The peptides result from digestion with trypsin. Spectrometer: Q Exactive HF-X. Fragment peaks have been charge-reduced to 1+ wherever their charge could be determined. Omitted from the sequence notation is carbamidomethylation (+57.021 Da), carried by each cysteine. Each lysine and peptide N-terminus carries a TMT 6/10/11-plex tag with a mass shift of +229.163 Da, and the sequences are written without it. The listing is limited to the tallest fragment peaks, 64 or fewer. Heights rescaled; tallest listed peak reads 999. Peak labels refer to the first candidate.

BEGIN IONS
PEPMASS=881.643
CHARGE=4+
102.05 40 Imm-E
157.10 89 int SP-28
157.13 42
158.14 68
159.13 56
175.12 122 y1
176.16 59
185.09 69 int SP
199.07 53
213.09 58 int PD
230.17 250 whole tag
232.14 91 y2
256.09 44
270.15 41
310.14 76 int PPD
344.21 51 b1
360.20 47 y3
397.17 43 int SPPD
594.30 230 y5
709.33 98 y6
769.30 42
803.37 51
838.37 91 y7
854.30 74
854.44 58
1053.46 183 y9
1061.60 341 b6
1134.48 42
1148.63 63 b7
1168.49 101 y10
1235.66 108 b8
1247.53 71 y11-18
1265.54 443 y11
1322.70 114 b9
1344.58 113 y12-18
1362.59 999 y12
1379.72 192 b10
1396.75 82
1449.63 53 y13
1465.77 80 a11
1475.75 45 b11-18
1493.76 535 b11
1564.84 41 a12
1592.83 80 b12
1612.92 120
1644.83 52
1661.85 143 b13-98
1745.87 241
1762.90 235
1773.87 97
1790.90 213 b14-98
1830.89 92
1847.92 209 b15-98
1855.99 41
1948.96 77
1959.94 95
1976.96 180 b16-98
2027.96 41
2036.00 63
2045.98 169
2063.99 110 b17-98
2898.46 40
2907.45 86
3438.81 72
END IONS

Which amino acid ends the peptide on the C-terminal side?
R, that is, arginine.

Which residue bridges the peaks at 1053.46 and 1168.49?
Taking the difference yields 115.03, in agreement with aspartate (D), residue mass 115.03.

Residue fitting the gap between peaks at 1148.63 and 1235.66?
A residue mass of 87.03, that of serine (S), matches the observed gap of 87.03.

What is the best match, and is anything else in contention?
NKGTSDSSSGNVS(ph)EGESPPDSQEDSFQGR (fairly confident, 95%)

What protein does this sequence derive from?
PHD finger protein 10 (PHF10, Q8WUB8), residues 315 to 343.

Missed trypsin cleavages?
1; cleavage was missed after K2.

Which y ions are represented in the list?
y1, y2, y3, y5, y6, y7, y9, y10, y11, y12 and y13.

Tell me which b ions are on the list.
b1, b6, b7, b8, b9, b10, b11 and b12.